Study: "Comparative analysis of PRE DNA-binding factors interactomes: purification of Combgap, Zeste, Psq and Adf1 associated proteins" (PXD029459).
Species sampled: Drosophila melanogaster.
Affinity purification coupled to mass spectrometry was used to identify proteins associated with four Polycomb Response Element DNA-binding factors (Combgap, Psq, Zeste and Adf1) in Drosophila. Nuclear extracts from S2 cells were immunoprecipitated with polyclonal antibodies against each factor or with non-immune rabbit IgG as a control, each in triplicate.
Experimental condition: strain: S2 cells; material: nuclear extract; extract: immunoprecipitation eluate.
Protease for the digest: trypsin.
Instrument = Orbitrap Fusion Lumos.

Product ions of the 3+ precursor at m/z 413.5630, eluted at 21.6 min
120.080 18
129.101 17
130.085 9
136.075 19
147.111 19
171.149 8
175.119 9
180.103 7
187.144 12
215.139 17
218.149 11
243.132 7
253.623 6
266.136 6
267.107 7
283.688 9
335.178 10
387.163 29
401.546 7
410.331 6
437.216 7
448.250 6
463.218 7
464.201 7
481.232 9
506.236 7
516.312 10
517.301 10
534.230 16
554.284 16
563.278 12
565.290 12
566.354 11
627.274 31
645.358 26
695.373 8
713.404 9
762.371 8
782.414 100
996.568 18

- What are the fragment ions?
  147.111 [y1+ +K], 218.149 [y2+ +A], 516.312 [y5+ +GIQ], 645.358 [y6+ +E], 782.414 [y7+ +H], 448.250 [y8++ +L], 243.132 [b2+ +LE], 129.101 [y1-H2O+], 130.085 [y1-NH3+], 554.284 [y10-H2O++], 762.371 [b7-H2O+], 215.139 [a2+], 267.107 [int HE]

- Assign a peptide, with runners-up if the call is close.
  LETLHEGIQAK
Posterior probability: 99%
Alternatives: n/a